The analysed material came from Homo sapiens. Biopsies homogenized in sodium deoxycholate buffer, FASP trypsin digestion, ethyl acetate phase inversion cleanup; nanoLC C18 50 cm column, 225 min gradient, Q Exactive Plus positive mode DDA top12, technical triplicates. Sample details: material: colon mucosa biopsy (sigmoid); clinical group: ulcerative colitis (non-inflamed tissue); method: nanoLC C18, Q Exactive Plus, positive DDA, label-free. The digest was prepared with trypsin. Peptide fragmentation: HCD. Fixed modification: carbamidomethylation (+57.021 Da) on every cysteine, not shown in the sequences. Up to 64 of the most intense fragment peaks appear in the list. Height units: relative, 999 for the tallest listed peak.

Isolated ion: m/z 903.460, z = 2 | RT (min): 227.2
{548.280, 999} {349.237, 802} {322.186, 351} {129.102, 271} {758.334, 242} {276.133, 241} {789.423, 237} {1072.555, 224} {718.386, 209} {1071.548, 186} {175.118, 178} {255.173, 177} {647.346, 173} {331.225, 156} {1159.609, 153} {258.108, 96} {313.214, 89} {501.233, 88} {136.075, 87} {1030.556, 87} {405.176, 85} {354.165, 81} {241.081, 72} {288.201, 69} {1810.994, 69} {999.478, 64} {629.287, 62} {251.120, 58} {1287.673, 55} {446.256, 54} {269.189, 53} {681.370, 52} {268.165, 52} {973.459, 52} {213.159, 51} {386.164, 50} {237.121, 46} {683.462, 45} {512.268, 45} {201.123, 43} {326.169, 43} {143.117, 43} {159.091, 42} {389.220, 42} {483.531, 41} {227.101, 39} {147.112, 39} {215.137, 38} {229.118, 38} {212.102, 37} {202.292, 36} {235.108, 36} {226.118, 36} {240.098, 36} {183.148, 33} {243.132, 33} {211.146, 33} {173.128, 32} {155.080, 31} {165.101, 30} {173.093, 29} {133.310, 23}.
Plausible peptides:
1) QEIFQEQLAAVPEFR with an M+1 precursor | 0.90
PTMs: none | Cleavages seen: 10 of 14 | From protein: Coatomer subunit gamma-1 (COPG1, Q9Y678) | Species: Homo sapiens | Stretches of unproven order: Q1-E2, I3-F4, Q7-L8, P12-E13
What each peak is:
175.118	y1
215.137	int(EI-CO)
227.101	int(PE)
240.098	b2-H2O
241.081	b2-NH3
243.132	int(EI)
258.108	b2
268.165	int(AVP)
276.133	int(FQ)
322.186	y2
326.169	int(VPE)
354.165	b3-NH3
386.164	int(QEQ)
405.176	int(FQE)
501.233	b4-NH3
548.280	y4
629.287	b5-NH3
647.346	y5
718.386	y6
758.334	b6-NH3
789.423	y7
999.478	b8-NH3
1030.556	y9
1159.609	y10
1287.673	y11